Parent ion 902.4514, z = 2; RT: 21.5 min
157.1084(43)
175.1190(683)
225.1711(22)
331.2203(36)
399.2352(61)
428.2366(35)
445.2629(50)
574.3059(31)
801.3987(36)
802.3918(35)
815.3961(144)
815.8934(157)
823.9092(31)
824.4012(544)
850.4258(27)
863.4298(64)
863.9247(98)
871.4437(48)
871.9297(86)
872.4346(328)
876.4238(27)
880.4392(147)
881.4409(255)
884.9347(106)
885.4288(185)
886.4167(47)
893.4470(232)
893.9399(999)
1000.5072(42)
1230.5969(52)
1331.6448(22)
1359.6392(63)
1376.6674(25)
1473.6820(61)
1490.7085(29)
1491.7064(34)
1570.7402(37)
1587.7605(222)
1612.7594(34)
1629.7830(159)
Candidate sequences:
  RLQ[Deamidated]SIGTENTEENRR (confidence 95%)
PTMs: deamidation on Q3
Matched intensity: 65%
Bonds covered: 7 of 14
Neutral mass: 1802.888 Da
Residues the ladder does not order: L2-Q3, S4-N9, T10-E11
Assigned peaks: 175.1190: y1, 331.2203: y2, 445.2629: y3, 574.3059: y4, 824.4012: y14²⁺, 399.2352: b3, 1000.5072: b9, 1230.5969: b11, 1359.6392: b12, 1473.6820: b13, 1629.7830: b14, 815.3961: b14²⁺, 157.1084: y1-H2O, 428.2366: y3-NH3, 815.8934: y14-NH3²⁺, 1612.7594: b14-NH3, 1331.6448: a12, 893.4470: precursor-H2O²⁺, 893.9399: precursor-NH3²⁺

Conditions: Organism(s): Homo sapiens. Conditions of this sample: clinical group: histologically normal; time: fetal; material: heart; extract: SDS-PAGE gel protein fractionation; method: gel fractionation, LTQ Orbitrap Velos; fraction: 17. The proteins were cleaved with trypsin. Fragmentation was carried out by HCD.